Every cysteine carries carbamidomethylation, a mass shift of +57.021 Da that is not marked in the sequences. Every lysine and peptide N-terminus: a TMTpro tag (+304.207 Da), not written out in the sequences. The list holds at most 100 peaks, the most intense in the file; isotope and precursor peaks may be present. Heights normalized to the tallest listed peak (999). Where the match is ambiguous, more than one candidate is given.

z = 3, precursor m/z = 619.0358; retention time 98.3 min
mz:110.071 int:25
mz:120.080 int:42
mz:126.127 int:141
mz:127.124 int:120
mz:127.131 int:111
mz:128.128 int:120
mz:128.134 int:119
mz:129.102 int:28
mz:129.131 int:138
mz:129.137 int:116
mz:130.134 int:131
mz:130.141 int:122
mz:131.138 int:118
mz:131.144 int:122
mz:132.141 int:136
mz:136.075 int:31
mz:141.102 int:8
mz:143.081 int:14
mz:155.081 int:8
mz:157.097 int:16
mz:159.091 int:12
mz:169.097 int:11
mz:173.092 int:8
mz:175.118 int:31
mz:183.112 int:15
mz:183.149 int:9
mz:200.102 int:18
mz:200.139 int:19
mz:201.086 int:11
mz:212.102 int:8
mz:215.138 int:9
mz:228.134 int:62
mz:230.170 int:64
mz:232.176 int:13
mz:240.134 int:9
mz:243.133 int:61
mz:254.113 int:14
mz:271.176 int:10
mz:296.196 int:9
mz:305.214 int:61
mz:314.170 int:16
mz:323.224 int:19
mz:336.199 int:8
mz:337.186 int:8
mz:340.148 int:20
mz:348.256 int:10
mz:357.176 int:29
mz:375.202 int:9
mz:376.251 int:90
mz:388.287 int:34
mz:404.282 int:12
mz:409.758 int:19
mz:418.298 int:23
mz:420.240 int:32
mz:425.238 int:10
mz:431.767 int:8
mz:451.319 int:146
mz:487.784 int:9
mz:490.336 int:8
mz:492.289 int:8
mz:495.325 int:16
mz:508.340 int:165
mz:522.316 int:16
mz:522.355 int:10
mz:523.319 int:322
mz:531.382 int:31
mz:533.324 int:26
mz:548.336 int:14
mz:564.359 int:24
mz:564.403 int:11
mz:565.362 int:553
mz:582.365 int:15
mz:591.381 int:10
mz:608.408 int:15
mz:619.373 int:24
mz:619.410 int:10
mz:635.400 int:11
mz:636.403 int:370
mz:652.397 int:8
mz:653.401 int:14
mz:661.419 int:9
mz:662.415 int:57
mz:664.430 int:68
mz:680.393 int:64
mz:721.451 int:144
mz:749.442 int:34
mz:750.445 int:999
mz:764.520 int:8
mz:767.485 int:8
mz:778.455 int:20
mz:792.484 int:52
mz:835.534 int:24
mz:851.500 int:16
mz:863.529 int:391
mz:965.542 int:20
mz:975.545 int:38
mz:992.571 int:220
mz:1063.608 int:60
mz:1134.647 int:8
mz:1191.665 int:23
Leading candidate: AFINLEAAGVGGK
ID confidence: 99%
Mods: only the fixed ones; Calculated mass: 1854.0860 Da; Precursor mass error: -0.2 ppm; Backbone bonds with an ion: 12 of 12; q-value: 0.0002; Source protein: Endoplasmic reticulum metallopeptidase 1 (Ermp1, Q3UVK0); Location: 267-279; Species: Mus musculus; Precursor neutral mass: 1854.086 Da; Order not shown by the fragments: none
Marked peaks: 120.080 = imm F, 126.127 = tag reporter, 127.124 = tag reporter, 127.131 = tag reporter, 128.128 = tag reporter, 128.134 = tag reporter, 129.102 = int(GV-CO), 129.131 = tag reporter, 129.137 = tag reporter, 130.134 = tag reporter, 130.141 = tag reporter, 131.138 = tag reporter, 131.144 = tag reporter, 132.141 = tag reporter, 143.081 = int(AA), 157.097 = int(GV), 173.092 = int(EA-CO), 200.102 = int(AAG), 200.139 = int(IN-CO), 201.086 = int(EA), 215.138 = int(LE-CO), 228.134 = int(IN), 243.133 = int(LE), 305.214 = intact tag, 314.170 = int(LEA), 348.256 = a1+, 357.176 = int(NLE), 375.202 = int(FIN), 376.251 = b1+, 451.319 = y1+, 487.784 = y8-H2O++, 495.325 = a2+, 508.340 = y2+, 523.319 = b2+, 548.336 = y3-NH3+, 565.362 = y3+, 608.408 = a3+, 636.403 = b3+, 664.430 = y4+, 721.451 = y5+, 750.445 = b4+, 792.484 = y6+, 835.534 = a5+, 863.529 = b5+, 975.545 = b6-NH3+, 992.571 = b6+, 1063.608 = b7+, 1134.647 = b8+, 1191.665 = b9+

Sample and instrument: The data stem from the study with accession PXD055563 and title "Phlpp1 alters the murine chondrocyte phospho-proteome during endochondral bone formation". The biological material was derived from Mus musculus. Conditions of this sample: material: chondrocytes; extract: total protein (unenriched); fraction: 03. Proteins were subjected to digestion with trypsin. What were the spectra measured on? Orbitrap Fusion Lumos.